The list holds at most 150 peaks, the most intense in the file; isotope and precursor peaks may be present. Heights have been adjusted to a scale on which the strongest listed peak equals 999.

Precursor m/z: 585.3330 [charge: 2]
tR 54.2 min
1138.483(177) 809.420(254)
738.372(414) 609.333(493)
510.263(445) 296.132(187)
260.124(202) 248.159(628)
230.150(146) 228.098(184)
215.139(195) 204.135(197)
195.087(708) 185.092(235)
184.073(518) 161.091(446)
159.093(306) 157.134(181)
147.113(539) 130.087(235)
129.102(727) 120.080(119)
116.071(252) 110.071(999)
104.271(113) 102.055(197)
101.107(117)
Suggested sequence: HGTTLVEAITK
Match confidence: high
Molecular formula: C51H88N14O17; Monoisotopic mass: 1168.6452 Da; Precursor mass error: +5.3 ppm; Intensity explained: 70%; Residues the ladder does not order: H1-G2, T4-L5
Assigned peaks: immonium K = 101.11, immonium E = 102.06, immonium H = 110.07, y1-18 = 129.10, y1-17 = 130.09, y1 = 147.11, b2 = 195.09, TL internal = 215.14, y2-18 = 230.15, y2 = 248.16, GTT internal = 260.12, b3 = 296.13, b5 = 510.26, b6 = 609.33, b7 = 738.37, b8 = 809.42

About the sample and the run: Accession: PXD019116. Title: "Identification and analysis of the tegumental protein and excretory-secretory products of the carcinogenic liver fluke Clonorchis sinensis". The study's record names Rattus norvegicus and Clonorchis sinensis. Sample conditions: time: adult stage. Proteins were subjected to digestion with trypsin. The data come from LTQ Orbitrap Elite.